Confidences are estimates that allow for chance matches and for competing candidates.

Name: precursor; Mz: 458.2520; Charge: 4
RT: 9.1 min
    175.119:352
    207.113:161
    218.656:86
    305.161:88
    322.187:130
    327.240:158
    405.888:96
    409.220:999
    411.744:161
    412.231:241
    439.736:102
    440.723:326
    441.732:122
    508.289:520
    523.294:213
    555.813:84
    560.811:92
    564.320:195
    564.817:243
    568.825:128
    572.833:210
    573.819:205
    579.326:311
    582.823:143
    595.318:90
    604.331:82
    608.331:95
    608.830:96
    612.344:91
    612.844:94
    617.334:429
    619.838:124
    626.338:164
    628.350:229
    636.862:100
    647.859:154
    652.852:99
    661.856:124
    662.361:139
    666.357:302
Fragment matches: 175.119 is y(1), 322.187 is y(2), 409.220 is y(3), 508.289 is y(4), 579.326 is y(5), 327.240 is b(3), 666.357 is b(6), 411.744 is b(7) 2+, 582.823 is b(11) 2+, 626.338 is b(12) 2+, 661.856 is b(13) 2+, 305.161 is y(2)-NH3, 523.294 is b(10)-H2O 2+, 573.819 is b(11)-H2O 2+, 617.334 is b(12)-H2O 2+, 652.852 is b(13)-H2O 2+, 662.361 is b(13) 2+ isotope
Call: K(+28.03)VAHSDK(+28.03)PGSTSAVSFR
Certainty: 80%
Competing matches: n/a

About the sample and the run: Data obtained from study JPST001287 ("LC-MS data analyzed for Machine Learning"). The sample was sourced from Mus musculus. The sample: strain: C57BL/6; material: liver; health: healthy adult male; extract: tryptic and Lys-C peptides; mix: light and heavy dimethyl-labelled liver digest 1:1. Protein cleavage by trypsin. Mass spectrometer used: Q Exactive.